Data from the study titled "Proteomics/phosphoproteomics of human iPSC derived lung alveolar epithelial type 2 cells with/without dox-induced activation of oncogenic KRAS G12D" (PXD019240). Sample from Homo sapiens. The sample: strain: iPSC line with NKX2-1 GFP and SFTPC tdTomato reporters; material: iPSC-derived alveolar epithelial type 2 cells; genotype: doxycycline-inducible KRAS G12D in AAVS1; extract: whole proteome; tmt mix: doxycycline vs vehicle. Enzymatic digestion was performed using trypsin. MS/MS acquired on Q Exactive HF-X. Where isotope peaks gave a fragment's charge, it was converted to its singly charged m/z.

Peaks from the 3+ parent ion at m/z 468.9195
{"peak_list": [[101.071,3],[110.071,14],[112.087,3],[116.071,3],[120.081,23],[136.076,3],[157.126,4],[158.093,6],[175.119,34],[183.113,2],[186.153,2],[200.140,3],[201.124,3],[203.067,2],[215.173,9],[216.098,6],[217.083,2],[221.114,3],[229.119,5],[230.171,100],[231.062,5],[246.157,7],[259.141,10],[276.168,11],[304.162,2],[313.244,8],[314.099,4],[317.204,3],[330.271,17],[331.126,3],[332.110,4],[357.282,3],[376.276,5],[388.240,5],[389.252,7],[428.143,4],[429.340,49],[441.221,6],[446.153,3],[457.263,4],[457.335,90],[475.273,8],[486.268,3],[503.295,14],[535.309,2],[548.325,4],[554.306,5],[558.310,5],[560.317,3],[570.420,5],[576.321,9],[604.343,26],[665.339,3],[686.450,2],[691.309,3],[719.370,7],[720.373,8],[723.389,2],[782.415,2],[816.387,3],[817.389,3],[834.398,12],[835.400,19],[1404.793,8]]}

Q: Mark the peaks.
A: 101.07 [Imm-Q], 110.07 [Imm-H], 112.09 [Imm-R-17], 120.08 [Imm-F], 158.09 [y(1)-17], 175.12 [y(1)], 221.11 [y(3)^2], 230.17 [whole tag], 304.16 [y(2)], 317.20 [b(1)], 388.24 [b(2)], 441.22 [y(3)], 457.26 [b(3)-18], 475.27 [b(3)], 548.33 [a(4)], 554.31 [y(4)], 558.31 [b(4)-18], 576.32 [b(4)], 665.34 [y(5)-17], 723.39 [b(5)]

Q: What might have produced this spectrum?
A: (tmt)-SASTFQIHER - near certain, 99%

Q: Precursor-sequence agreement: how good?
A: Compared with the calculated m/z (468.9193), the error amounts to +0.5 ppm.

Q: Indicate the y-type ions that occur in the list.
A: y1, y2, y3 and y4.